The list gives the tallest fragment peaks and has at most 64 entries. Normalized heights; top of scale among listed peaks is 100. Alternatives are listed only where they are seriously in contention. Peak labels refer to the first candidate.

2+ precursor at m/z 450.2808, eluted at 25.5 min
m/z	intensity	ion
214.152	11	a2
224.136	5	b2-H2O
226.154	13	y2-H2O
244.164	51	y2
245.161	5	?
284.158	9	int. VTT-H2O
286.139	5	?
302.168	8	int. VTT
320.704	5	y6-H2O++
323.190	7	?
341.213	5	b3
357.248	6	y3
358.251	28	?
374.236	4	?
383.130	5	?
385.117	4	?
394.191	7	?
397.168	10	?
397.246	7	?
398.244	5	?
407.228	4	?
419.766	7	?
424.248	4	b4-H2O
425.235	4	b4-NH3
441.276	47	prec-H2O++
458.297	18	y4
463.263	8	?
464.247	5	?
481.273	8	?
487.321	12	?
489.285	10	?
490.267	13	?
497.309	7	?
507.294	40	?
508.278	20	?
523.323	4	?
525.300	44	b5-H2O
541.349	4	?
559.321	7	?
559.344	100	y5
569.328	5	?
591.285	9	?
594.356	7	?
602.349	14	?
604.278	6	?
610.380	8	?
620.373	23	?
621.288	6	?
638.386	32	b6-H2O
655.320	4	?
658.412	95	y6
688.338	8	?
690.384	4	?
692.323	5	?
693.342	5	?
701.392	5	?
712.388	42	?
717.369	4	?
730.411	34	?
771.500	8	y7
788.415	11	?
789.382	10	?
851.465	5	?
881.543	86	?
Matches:
* QIVTTLPK (0.99)
Error: -1.9 ppm
Explained intensity: 47%
Bond coverage: 6 of 7
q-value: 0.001
Protein's organism: Caulobacter vibrioides
Neutral mass: 898.547 Da

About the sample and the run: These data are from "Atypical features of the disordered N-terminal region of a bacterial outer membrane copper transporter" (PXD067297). This sample is of Caulobacter vibrioides NA1000 origin. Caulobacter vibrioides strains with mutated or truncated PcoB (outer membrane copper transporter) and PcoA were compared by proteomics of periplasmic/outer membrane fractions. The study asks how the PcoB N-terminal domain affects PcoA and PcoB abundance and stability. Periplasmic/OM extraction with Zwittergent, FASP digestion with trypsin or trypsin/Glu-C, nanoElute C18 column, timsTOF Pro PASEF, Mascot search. For digestion, trypsin was used. Data acquired on timsTOF Pro.